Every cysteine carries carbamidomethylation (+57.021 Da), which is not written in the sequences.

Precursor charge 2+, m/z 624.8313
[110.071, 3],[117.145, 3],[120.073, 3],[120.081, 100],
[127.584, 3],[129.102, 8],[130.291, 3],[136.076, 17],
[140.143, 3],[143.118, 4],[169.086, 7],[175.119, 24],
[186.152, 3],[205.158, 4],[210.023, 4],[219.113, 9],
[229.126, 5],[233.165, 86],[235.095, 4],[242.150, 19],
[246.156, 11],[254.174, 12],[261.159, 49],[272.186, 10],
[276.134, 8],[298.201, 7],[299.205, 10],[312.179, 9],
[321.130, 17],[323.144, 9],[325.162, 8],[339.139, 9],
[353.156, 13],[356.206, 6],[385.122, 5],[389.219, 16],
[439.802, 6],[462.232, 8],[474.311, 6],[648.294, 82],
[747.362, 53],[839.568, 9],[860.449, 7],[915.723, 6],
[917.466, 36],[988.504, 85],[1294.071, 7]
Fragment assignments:
175.119 y1+ +R
246.156 y2+ +A
462.232 y4+ +SE
648.294 y6+ +GE
747.362 y7+ +V
860.449 y8+ +L
917.466 y9+ +G
988.504 y10+ +A
261.159 b2+ +LF
389.219 b4+ +AG
233.165 a2+
219.113 FA internal
242.150 AGL internal
276.134 FAG internal
120.081 imm. F
Putative peptide: LFAGLVGESEAR - firm
Calculated monoisotopic mass: 1247.6510 Da | Error: -2.4 ppm | Cleavages seen: 8 of 11 | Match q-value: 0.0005 | Protein match: Uncharacterized AAA domain-containing protein ycf46 (Synpcc7942_1620, Q31MR9) | Protein positions: 296-307

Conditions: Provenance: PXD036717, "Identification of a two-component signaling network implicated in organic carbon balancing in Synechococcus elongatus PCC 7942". The sample was sourced from Synechococcus elongatus PCC 7942 = FACHB-805. Digest: trypsin. MS used: Q Exactive. Peaks come from MaxQuant's processed lists, in which most multiply charged fragments are given as 1+.